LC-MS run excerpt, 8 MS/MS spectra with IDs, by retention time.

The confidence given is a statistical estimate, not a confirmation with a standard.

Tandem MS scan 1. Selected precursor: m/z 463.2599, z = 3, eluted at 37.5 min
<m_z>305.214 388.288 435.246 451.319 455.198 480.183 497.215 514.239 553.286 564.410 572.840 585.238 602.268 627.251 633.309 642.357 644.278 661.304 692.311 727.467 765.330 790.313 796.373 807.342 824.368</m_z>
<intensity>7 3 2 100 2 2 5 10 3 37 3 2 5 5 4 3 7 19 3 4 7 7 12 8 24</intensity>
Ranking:
* NENRFYLK[TMTpro] - very strong
Calculated monoisotopic mass: 1386.7580 Da
Precursor mass error: -0.1 ppm
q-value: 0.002
Source protein: Lysosome-associated membrane glycoprotein 2 (LAMP2, P13473)
Protein positions: 290-297
Species: Homo sapiens
Observed mass: 1386.758 Da
Residues whose order the peaks leave open: N1-E2, N3-R4
Fragment assignments: 305.21 -> whole tag, 451.32 -> y(1), 497.22 -> b(4)-NH3, 514.24 -> b(4), 572.84 -> y(6)^2+, 633.31 -> a(5), 644.28 -> b(5)-NH3, 661.30 -> b(5), 727.47 -> y(3), 796.37 -> a(6), 807.34 -> b(6)-NH3, 824.37 -> b(6)

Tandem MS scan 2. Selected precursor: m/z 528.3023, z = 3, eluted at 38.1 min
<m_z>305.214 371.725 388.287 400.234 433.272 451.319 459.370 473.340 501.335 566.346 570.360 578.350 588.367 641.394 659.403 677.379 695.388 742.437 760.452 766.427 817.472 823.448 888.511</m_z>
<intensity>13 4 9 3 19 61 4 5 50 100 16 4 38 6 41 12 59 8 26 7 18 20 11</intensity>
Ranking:
* [TMTpro]-PVSATGAEDK[TMTpro] - very strong
Calculated monoisotopic mass: 1581.8859 Da
Precursor mass error: -0.5 ppm
Source protein: Bifunctional glutamate/proline--tRNA ligase (EPRS1, P07814)
Protein positions: 952-961
Species: Homo sapiens
Observed mass: 1581.885 Da
Residues whose order the peaks leave open: P1-V2
Fragment assignments: 305.21 -> whole tag, 451.32 -> y(1), 473.34 -> a(2), 501.34 -> b(2), 566.35 -> y(2), 570.36 -> b(3)-H2O, 588.37 -> b(3), 641.39 -> b(4)-H2O, 659.40 -> b(4), 677.38 -> y(3)-H2O, 695.39 -> y(3), 742.44 -> b(5)-H2O, 760.45 -> b(5), 766.43 -> y(4), 817.47 -> b(6), 823.45 -> y(5), 888.51 -> b(7)

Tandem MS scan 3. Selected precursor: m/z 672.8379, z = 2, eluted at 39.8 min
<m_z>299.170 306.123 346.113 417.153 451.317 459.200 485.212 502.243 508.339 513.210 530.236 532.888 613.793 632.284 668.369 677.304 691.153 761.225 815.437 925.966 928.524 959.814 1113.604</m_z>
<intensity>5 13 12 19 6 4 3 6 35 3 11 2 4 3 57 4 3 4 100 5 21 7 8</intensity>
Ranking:
* AC[Carbamidomethyl]GQIFC[Carbamidomethyl]GK[TMTpro] - very strong
Calculated monoisotopic mass: 1343.6651 Da
Precursor mass error: -2.8 ppm
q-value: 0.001
Source protein: Hepatocyte growth factor-regulated tyrosine kinase substrate (HGS, O14964)
Protein positions: 184-192
Species: Homo sapiens
Observed mass: 1343.661 Da
Residues whose order the peaks leave open: A1-C2, G3-Q4
Fragment assignments: 299.17 -> int. GQI, 417.15 -> b(4), 451.32 -> y(1), 459.20 -> int. C[Carbamidomethyl]GQI, 502.24 -> a(5), 508.34 -> y(2), 513.21 -> b(5)-NH3, 530.24 -> b(5), 668.37 -> y(3), 677.30 -> b(6), 815.44 -> y(4), 928.52 -> y(5), 1113.60 -> y(7)

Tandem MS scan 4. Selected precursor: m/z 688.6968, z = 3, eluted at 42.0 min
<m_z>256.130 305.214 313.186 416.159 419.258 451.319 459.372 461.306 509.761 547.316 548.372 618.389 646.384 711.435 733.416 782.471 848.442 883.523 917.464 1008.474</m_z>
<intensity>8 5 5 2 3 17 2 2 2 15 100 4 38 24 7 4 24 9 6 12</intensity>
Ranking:
* [TMTpro]-NAGVSDC[Carbamidomethyl]TATAYPK[TMTpro] with an M+1 precursor - very strong
Calculated monoisotopic mass: 2062.0650 Da
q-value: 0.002
Source protein: Cell migration-inducing and hyaluronan-binding protein (CEMIP, Q8WUJ3)
Protein positions: 1171-1184
Species: Homo sapiens
Observed mass: 2063.069 Da (M+1 peak)
Residues whose order the peaks leave open: A2-G3, T8-A9
Fragment assignments: 305.21 -> whole tag, 419.26 -> b(1), 451.32 -> y(1), 547.32 -> b(3), 548.37 -> y(2), 618.39 -> a(4), 646.38 -> b(4), 711.44 -> y(3), 733.42 -> b(5), 782.47 -> y(4), 848.44 -> b(6), 883.52 -> y(5), 1008.47 -> b(7)

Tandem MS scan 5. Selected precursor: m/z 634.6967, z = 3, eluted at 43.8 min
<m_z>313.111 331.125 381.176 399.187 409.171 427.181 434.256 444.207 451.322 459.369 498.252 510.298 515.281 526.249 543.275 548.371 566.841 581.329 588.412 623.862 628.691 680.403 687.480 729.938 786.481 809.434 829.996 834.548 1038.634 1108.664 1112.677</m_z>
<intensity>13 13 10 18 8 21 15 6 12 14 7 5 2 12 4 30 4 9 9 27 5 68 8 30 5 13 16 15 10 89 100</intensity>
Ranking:
* QDSLVINLNRSNPK[TMTpro] - very strong
Calculated monoisotopic mass: 1901.0655 Da
Precursor mass error: +1.4 ppm
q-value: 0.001
Source protein: FACT complex subunit SPT16 (SUPT16H, Q9Y5B9)
Protein positions: 648-661
Species: Homo sapiens
Observed mass: 1901.068 Da
Residues whose order the peaks leave open: Q1-D2, N9-N12
Fragment assignments: 313.11 -> b(3)-H2O, 331.13 -> b(3), 427.18 -> b(4)-NH3, 444.21 -> b(4), 451.32 -> y(1), 510.30 -> y(6)^2+, 515.28 -> a(5), 526.25 -> b(5)-NH3, 543.28 -> b(5), 548.37 -> y(2), 566.84 -> y(7)^2+, 623.86 -> y(8)^2+, 628.69 -> prec-H2O^3+, 680.40 -> y(9)^2+, 729.94 -> y(10)^2+, 786.48 -> y(11)^2+, 830.00 -> y(12)^2+

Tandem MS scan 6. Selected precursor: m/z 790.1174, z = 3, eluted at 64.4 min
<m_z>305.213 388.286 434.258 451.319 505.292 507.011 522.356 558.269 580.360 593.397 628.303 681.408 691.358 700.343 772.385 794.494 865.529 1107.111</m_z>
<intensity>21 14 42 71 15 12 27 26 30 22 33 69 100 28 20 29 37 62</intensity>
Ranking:
* [TMTpro]-EAADTERLALQALTEK[TMTpro] with an M+1 precursor - very strong
Calculated monoisotopic mass: 2366.3302 Da
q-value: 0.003
Source protein: Cytoskeleton-associated protein 4 (CKAP4, Q07065)
Protein positions: 340-355
Species: Homo sapiens
Observed mass: 2367.330 Da (M+1 peak)
Residues whose order the peaks leave open: A3-D4, T5-Q11
Fragment assignments: 305.21 -> whole tag, 434.26 -> b(1), 451.32 -> y(1), 505.29 -> b(2), 580.36 -> y(2), 681.41 -> y(3), 691.36 -> b(4), 794.49 -> y(4), 865.53 -> y(5)

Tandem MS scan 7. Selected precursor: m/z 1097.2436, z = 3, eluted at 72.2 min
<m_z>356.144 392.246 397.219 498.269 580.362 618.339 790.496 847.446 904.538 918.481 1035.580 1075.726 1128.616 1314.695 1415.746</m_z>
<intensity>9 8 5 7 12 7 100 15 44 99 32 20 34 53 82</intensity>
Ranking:
* [TMTpro]-SPETQAPLWTPEEINQGAMNPLEK[TMTpro] with an M+1 precursor - strong
Calculated monoisotopic mass: 3287.6993 Da
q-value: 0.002
Source protein: Nestin (NES, P48681)
Protein positions: 842-865
Species: Homo sapiens
Observed mass: 3288.709 Da (M+1 peak)
Residues whose order the peaks leave open: P2-E3, T4-Q5, P7-L8, P11-A18, P21-L22, E23-K24
Fragment assignments: 356.14 -> int. PEE, 392.25 -> b(1), 397.22 -> int. PLW, 498.27 -> int. PLWT, 580.36 -> y(2), 618.34 -> b(3), 790.50 -> y(4), 847.45 -> b(5), 904.54 -> y(5), 918.48 -> b(6), 1035.58 -> y(6), 1128.62 -> b(8), 1314.70 -> b(9), 1415.75 -> b(10)

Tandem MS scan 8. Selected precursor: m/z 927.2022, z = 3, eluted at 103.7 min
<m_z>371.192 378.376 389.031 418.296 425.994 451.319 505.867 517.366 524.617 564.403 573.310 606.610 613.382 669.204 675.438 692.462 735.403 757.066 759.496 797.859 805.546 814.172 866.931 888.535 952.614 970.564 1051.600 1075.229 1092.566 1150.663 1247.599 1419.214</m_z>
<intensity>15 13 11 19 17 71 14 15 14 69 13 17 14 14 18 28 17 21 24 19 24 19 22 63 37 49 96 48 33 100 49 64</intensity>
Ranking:
* [TMTpro]-IVIEEYVQQLSGYFLQLK[TMTpro] with an M+1 precursor - strong
Calculated monoisotopic mass: 2777.5864 Da
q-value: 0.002
Source protein: Prostaglandin G/H synthase 1 (PTGS1, P23219)
Protein positions: 342-359
Species: Homo sapiens
Observed mass: 2778.585 Da (M+1 peak)
Residues whose order the peaks leave open: I3-E4, Q8-Y13
Fragment assignments: 418.30 -> b(1), 451.32 -> y(1), 517.37 -> b(2), 564.40 -> y(2), 675.44 -> y(3)-NH3, 692.46 -> y(3), 759.50 -> b(4), 805.55 -> y(4), 888.54 -> b(5), 952.61 -> y(5), 1051.60 -> b(6), 1150.66 -> b(7)

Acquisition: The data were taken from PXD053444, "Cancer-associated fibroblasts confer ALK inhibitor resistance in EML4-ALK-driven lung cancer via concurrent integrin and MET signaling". In terms of species, the sample is from Homo sapiens. Conditions of this sample: run type: fraction series; extract: whole proteome (no phospho-enrichment); tmt channels: vehicle (DMSO) or ALK inhibitor (AL1), monoculture or coculture with fibroblasts, 4 replicates each; fraction: 12. Enzyme used for proteolysis: trypsin. Which instrument? Q Exactive.